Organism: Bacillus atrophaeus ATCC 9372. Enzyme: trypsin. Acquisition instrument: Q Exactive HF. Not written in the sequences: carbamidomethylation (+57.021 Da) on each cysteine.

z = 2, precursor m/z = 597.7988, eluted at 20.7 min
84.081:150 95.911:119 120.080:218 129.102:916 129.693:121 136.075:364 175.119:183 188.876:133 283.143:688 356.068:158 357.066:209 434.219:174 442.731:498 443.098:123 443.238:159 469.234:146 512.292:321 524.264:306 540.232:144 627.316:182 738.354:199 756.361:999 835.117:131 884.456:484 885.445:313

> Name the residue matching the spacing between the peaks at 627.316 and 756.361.
The separation is 129.045, consistent with glutamate (E) at residue mass 129.043.

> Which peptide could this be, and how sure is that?
FYKEDTHVR
Match confidence: confident, 99%

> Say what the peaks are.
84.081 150 immonium K-NH3
95.911 119 ?
120.080 218 immonium F
129.102 916 ?
129.693 121 ?
136.075 364 immonium Y
175.119 183 y1
188.876 133 ?
283.143 688 a2
356.068 158 ?
357.066 209 ?
434.219 174 y7-NH3++
442.731 498 y7++
443.098 123 ?
443.238 159 ?
469.234 146 ?
512.292 321 y4
524.264 306 y8++
540.232 144 ?
627.316 182 y5
738.354 199 y6-H2O
756.361 999 y6
835.117 131 ?
884.456 484 y7
885.445 313 ?

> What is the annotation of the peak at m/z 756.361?
What appears at m/z 756.361 is y6, namely the last 6 residues (EDTHVR), charge 1+.

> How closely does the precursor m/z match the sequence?
The error is +0.1 ppm relative to the theoretical m/z of 597.7987.

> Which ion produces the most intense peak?
m/z 756.361 represents y6, namely the last 6 residues (EDTHVR), charge 1+.

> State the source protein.
LexA repressor (lexA, A0ABM5LXG6), residues 168 to 176.